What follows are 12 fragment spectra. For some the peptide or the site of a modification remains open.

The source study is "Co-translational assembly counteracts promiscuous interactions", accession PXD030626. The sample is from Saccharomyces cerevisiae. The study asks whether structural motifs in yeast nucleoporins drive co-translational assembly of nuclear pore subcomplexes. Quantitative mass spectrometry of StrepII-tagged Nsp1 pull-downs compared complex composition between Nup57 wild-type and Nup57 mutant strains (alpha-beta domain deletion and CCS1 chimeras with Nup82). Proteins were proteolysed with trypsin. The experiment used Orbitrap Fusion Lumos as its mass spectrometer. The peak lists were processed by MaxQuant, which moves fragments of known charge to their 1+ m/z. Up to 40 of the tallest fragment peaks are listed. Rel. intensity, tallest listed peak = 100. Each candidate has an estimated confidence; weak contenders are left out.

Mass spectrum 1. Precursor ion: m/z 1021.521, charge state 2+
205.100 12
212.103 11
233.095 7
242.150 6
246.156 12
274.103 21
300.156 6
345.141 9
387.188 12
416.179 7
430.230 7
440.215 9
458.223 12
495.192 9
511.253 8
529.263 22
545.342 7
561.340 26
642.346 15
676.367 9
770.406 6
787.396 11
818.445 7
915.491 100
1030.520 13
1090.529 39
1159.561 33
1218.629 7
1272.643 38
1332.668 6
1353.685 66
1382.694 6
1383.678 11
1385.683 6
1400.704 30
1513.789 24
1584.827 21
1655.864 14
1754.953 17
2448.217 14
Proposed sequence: SDALAALQIEDPSADELRK
P(correct): 0.99
Competing matches: -
Fragment ions:
205.100 12 ?
212.103 11 ?
233.095 7 ?
242.150 6 int LQ
246.156 12 ?
274.103 21 b3
300.156 6 int DAL
345.141 9 ?
387.188 12 b4
416.179 7 ?
430.230 7 a5
440.215 9 b5-H2O
458.223 12 b5
495.192 9 ?
511.253 8 b6-H2O
529.263 22 b6
545.342 7 y4
561.340 26 ?
642.346 15 b7
676.367 9 ?
770.406 6 b8
787.396 11 ?
818.445 7 y7
915.491 100 y8
1030.520 13 y9
1090.529 39 ?
1159.561 33 y10
1218.629 7 ?
1272.643 38 y11
1332.668 6 ?
1353.685 66 ?
1382.694 6 b14
1383.678 11 y12-NH3
1385.683 6 ?
1400.704 30 y12
1513.789 24 y13
1584.827 21 y14
1655.864 14 y15
1754.953 17 ?
2448.217 14 ?

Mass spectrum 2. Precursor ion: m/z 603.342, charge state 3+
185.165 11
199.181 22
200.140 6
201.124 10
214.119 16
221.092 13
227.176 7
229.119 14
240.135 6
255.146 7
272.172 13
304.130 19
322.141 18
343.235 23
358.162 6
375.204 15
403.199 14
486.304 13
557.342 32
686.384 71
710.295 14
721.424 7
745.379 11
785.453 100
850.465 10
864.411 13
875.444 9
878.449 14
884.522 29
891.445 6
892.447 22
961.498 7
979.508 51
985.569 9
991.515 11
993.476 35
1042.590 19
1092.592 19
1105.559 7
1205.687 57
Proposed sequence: KIFGRYGTVVEATIPR isolated at M+1
P(correct): 0.90
Competing matches: -
Fragment ions:
185.165 11 ?
199.181 22 ?
200.140 6 ?
201.124 10 ?
214.119 16 ?
221.092 13 ?
227.176 7 ?
229.119 14 ?
240.135 6 ?
255.146 7 y2-NH3
272.172 13 y2
304.130 19 int YGT-H2O
322.141 18 int YGT
343.235 23 ?
358.162 6 ?
375.204 15 ?
403.199 14 ?
486.304 13 y4
557.342 32 y5
686.384 71 y6
710.295 14 ?
721.424 7 ?
745.379 11 ?
785.453 100 y7
850.465 10 ?
864.411 13 ?
875.444 9 ?
878.449 14 ?
884.522 29 y8
891.445 6 ?
892.447 22 ?
961.498 7 ?
979.508 51 ?
985.569 9 y9
991.515 11 ?
993.476 35 ?
1042.590 19 y10
1092.592 19 ?
1105.559 7 ?
1205.687 57 ?

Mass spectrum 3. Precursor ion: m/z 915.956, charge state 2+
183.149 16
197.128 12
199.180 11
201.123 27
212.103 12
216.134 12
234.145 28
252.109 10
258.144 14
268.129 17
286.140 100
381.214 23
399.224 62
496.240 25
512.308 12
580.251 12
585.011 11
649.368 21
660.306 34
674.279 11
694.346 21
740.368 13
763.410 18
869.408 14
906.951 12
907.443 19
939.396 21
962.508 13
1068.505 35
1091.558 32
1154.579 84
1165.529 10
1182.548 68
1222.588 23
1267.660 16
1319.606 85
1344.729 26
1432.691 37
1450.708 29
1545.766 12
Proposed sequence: [Formyl]-GTVLLHNAQEMLDFSK
P(correct): 0.85
Competing matches: none of these (confidence 0.15)
Fragment ions:
183.149 16 ?
197.128 12 ?
199.180 11 ?
201.123 27 int TV
212.103 12 ?
216.134 12 y2-H2O
234.145 28 y2
252.109 10 int HN
258.144 14 a3
268.129 17 b3-H2O
286.140 100 b3
381.214 23 y3
399.224 62 b4
496.240 25 y4
512.308 12 b5
580.251 12 ?
585.011 11 ?
649.368 21 b6
660.306 34 y11(2+)
674.279 11 ?
694.346 21 ?
740.368 13 y6
763.410 18 b7
869.408 14 y7
906.951 12 parent-H2O(2+)
907.443 19 parent-NH3(2+)
939.396 21 ?
962.508 13 b9
1068.505 35 y9
1091.558 32 b10
1154.579 84 ?
1165.529 10 y10-NH3
1182.548 68 y10
1222.588 23 b11
1267.660 16 ?
1319.606 85 y11
1344.729 26 ?
1432.691 37 y12
1450.708 29 b13
1545.766 12 y13

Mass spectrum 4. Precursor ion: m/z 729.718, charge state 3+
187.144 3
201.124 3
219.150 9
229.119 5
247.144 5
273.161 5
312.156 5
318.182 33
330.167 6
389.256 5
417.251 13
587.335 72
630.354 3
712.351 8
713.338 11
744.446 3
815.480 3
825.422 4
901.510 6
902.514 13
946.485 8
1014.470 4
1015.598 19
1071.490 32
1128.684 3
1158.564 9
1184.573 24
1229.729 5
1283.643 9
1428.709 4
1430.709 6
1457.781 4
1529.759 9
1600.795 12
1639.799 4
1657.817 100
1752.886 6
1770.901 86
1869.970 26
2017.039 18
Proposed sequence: GIFVIGATNRPDMIDPAMLR
P(correct): 0.90
Competing matches: -
Fragment ions:
187.144 3 ?
201.124 3 int ID-CO
219.150 9 int FV-CO
229.119 5 int ID
247.144 5 int FV
273.161 5 ?
312.156 5 ?
318.182 33 b3
330.167 6 ?
389.256 5 a4
417.251 13 b4
587.335 72 y5
630.354 3 ?
712.351 8 ?
713.338 11 ?
744.446 3 ?
815.480 3 ?
825.422 4 ?
901.510 6 ?
902.514 13 ?
946.485 8 y8
1014.470 4 ?
1015.598 19 ?
1071.490 32 ?
1128.684 3 ?
1158.564 9 y10
1184.573 24 ?
1229.729 5 ?
1283.643 9 ?
1428.709 4 y12
1430.709 6 ?
1457.781 4 ?
1529.759 9 y13
1600.795 12 ?
1639.799 4 y15-H2O
1657.817 100 y15
1752.886 6 y16-H2O
1770.901 86 y16
1869.970 26 y17
2017.039 18 y18

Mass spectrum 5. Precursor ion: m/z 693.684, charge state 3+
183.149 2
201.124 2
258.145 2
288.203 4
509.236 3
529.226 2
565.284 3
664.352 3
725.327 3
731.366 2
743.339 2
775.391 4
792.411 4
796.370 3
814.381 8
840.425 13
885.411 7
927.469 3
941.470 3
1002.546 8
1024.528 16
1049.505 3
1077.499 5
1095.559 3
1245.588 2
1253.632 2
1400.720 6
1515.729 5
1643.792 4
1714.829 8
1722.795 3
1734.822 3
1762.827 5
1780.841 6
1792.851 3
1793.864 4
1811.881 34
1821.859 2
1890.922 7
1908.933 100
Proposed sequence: no confident match

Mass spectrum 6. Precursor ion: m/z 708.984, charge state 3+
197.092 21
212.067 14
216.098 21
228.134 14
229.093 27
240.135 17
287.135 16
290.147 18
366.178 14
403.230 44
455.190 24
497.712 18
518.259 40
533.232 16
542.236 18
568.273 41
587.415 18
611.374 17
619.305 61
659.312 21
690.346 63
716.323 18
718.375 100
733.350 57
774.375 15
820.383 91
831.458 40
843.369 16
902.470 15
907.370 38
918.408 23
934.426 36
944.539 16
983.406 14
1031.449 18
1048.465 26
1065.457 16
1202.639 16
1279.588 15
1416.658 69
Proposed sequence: GSINNNFNTNNNSNTDLDR isolated at M+1
P(correct): 0.90
Competing matches: -
Fragment ions:
197.092 21 ?
212.067 14 ?
216.098 21 ?
228.134 14 ?
229.093 27 ?
240.135 17 b3-H2O
287.135 16 ?
290.147 18 y2
366.178 14 ?
403.230 44 y3
455.190 24 ?
497.712 18 ?
518.259 40 y4
533.232 16 ?
542.236 18 ?
568.273 41 ?
587.415 18 ?
611.374 17 ?
619.305 61 y5
659.312 21 ?
690.346 63 ?
716.323 18 y6-NH3
718.375 100 ?
733.350 57 y6
774.375 15 ?
820.383 91 y7
831.458 40 ?
843.369 16 ?
902.470 15 ?
907.370 38 ?
918.408 23 ?
934.426 36 y8
944.539 16 ?
983.406 14 ?
1031.449 18 y9-NH3
1048.465 26 y9
1065.457 16 ?
1202.639 16 ?
1279.588 15 ?
1416.658 69 ?

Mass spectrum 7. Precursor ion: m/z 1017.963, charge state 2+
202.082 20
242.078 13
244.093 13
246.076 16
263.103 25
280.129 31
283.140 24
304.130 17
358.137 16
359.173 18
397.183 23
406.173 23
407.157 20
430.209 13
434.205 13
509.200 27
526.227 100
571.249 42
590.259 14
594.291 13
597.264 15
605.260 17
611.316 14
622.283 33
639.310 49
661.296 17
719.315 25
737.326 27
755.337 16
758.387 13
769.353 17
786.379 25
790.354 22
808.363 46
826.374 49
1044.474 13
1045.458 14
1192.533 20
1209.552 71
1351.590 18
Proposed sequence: AAFGSSSFAPANNELFGSNF
P(correct): 0.90
Competing matches: -
Fragment ions:
202.082 20 int SN
242.078 13 ?
244.093 13 int NE
246.076 16 ?
263.103 25 y2-NH3
280.129 31 y2
283.140 24 int PAN
304.130 17 ?
358.137 16 int NNE
359.173 18 ?
397.183 23 int PANN
406.173 23 y4-H2O
407.157 20 y4-NH3
430.209 13 ?
434.205 13 b5
509.200 27 ?
526.227 100 int PANNE
571.249 42 y5
590.259 14 b7-H2O
594.291 13 ?
597.264 15 ?
605.260 17 ?
611.316 14 ?
622.283 33 ?
639.310 49 int PANNEL
661.296 17 ?
719.315 25 ?
737.326 27 b8-H2O
755.337 16 b8
758.387 13 ?
769.353 17 ?
786.379 25 ?
790.354 22 ?
808.363 46 b9-H2O
826.374 49 b9
1044.474 13 ?
1045.458 14 ?
1192.533 20 y11-NH3
1209.552 71 y11
1351.590 18 b14

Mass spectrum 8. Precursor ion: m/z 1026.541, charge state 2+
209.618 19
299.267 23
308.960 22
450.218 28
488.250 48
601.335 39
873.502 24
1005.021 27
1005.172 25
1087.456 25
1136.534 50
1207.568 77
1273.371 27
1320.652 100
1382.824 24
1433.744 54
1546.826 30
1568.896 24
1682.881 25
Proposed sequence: LSYAALILADSEIEISSEK
P(correct): 0.90
Competing matches: -
Fragment ions:
209.618 19 ?
299.267 23 ?
308.960 22 ?
450.218 28 y4
488.250 48 b5-H2O
601.335 39 b6-H2O
873.502 24 ?
1005.021 27 ?
1005.172 25 ?
1087.456 25 ?
1136.534 50 y10
1207.568 77 y11
1273.371 27 ?
1320.652 100 y12
1382.824 24 ?
1433.744 54 y13
1546.826 30 y14
1568.896 24 ?
1682.881 25 ?

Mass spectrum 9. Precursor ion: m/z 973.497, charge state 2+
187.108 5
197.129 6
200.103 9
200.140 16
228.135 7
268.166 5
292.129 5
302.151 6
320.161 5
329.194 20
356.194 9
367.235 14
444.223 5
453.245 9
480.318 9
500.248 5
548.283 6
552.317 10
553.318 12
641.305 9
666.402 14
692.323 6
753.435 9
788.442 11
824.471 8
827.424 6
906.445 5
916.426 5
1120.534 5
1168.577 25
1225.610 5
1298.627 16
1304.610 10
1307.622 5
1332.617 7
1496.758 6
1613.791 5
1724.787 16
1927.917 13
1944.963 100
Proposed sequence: REVDDLVENLDVSQWK isolated at M+1
P(correct): 0.75
Competing matches: none of these (confidence 0.25)
Fragment ions:
187.108 5 ?
197.129 6 ?
200.103 9 ?
200.140 16 ?
228.135 7 ?
268.166 5 ?
292.129 5 ?
302.151 6 ?
320.161 5 ?
329.194 20 ?
356.194 9 ?
367.235 14 ?
444.223 5 y3-NH3
453.245 9 ?
480.318 9 ?
500.248 5 b4
548.283 6 y4
552.317 10 ?
553.318 12 ?
641.305 9 b11-NH3(2+)
666.402 14 ?
692.323 6 ?
753.435 9 ?
788.442 11 ?
824.471 8 ?
827.424 6 b7
906.445 5 ?
916.426 5 ?
1120.534 5 ?
1168.577 25 ?
1225.610 5 ?
1298.627 16 b11
1304.610 10 ?
1307.622 5 ?
1332.617 7 ?
1496.758 6 ?
1613.791 5 ?
1724.787 16 ?
1927.917 13 ?
1944.963 100 parent

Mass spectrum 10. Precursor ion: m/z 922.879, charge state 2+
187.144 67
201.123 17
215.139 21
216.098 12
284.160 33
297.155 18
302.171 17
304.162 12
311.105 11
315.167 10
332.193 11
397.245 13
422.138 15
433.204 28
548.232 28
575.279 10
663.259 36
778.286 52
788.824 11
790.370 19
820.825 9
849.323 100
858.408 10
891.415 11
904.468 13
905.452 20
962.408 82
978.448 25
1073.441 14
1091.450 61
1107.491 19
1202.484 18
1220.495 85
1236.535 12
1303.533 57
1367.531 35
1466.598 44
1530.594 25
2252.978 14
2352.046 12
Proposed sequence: VSQYM[Oxidation]EELADDDEER
P(correct): 0.99
Competing matches: -
Fragment ions:
187.144 67 ?
201.123 17 ?
215.139 21 ?
216.098 12 int SQ
284.160 33 ?
297.155 18 b3-H2O
302.171 17 ?
304.162 12 y2
311.105 11 int YM[Oxidation]
315.167 10 b3
332.193 11 ?
397.245 13 ?
422.138 15 ?
433.204 28 y3
548.232 28 y4
575.279 10 ?
663.259 36 y5
778.286 52 y6
788.824 11 ?
790.370 19 ?
820.825 9 y13-H2O(2+)
849.323 100 y7
858.408 10 ?
891.415 11 ?
904.468 13 ?
905.452 20 ?
962.408 82 y8
978.448 25 ?
1073.441 14 y9-H2O
1091.450 61 y9
1107.491 19 ?
1202.484 18 y10-H2O
1220.495 85 y10
1236.535 12 ?
1303.533 57 y11-CH4SO
1367.531 35 y11
1466.598 44 y12-CH4SO
1530.594 25 y12
2252.978 14 ?
2352.046 12 ?

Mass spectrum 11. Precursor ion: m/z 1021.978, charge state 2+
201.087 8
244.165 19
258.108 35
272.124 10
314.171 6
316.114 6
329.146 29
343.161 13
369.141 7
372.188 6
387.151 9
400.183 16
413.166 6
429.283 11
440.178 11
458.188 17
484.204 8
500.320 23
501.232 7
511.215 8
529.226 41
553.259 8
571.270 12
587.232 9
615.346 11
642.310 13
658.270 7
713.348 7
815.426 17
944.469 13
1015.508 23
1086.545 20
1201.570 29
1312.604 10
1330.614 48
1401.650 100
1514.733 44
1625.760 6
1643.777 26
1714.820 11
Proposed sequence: ADAAAEIAEDAAEAEDAGKPK
P(correct): 0.99
Competing matches: -
Fragment ions:
201.087 8 int AE
244.165 19 y2
258.108 35 b3
272.124 10 int AAE
314.171 6 int AEI
316.114 6 int AED
329.146 29 b4
343.161 13 int AAAE
369.141 7 ?
372.188 6 a5
387.151 9 int AEDA
400.183 16 b5
413.166 6 ?
429.283 11 y4
440.178 11 ?
458.188 17 ?
484.204 8 ?
500.320 23 y5
501.232 7 a6
511.215 8 b6-H2O
529.226 41 b6
553.259 8 ?
571.270 12 ?
587.232 9 ?
615.346 11 y6
642.310 13 b7
658.270 7 ?
713.348 7 b8
815.426 17 y8
944.469 13 y9
1015.508 23 y10
1086.545 20 y11
1201.570 29 y12
1312.604 10 y13-H2O
1330.614 48 y13
1401.650 100 y14
1514.733 44 y15
1625.760 6 y16-H2O
1643.777 26 y16
1714.820 11 y17

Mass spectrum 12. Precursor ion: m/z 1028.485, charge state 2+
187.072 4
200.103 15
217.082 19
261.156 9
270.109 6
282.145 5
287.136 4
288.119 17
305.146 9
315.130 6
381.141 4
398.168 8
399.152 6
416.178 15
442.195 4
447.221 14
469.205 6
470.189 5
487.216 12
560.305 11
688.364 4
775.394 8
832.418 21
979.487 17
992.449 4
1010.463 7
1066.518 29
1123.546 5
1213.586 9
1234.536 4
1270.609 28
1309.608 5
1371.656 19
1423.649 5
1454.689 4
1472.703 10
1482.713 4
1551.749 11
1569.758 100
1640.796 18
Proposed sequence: GMTTMTTQNAWKLSNENK isolated at M+1
P(correct): 0.50
Competing matches: none of these (confidence 0.50)
Fragment ions:
187.072 4 ?
200.103 15 ?
217.082 19 ?
261.156 9 y2
270.109 6 ?
282.145 5 ?
287.136 4 ?
288.119 17 ?
305.146 9 ?
315.130 6 ?
381.141 4 ?
398.168 8 ?
399.152 6 ?
416.178 15 ?
442.195 4 ?
447.221 14 ?
469.205 6 ?
470.189 5 ?
487.216 12 y4-NH3
560.305 11 ?
688.364 4 ?
775.394 8 ?
832.418 21 ?
979.487 17 ?
992.449 4 ?
1010.463 7 ?
1066.518 29 ?
1123.546 5 ?
1213.586 9 ?
1234.536 4 ?
1270.609 28 ?
1309.608 5 ?
1371.656 19 ?
1423.649 5 ?
1454.689 4 ?
1472.703 10 ?
1482.713 4 ?
1551.749 11 b14
1569.758 100 ?
1640.796 18 ?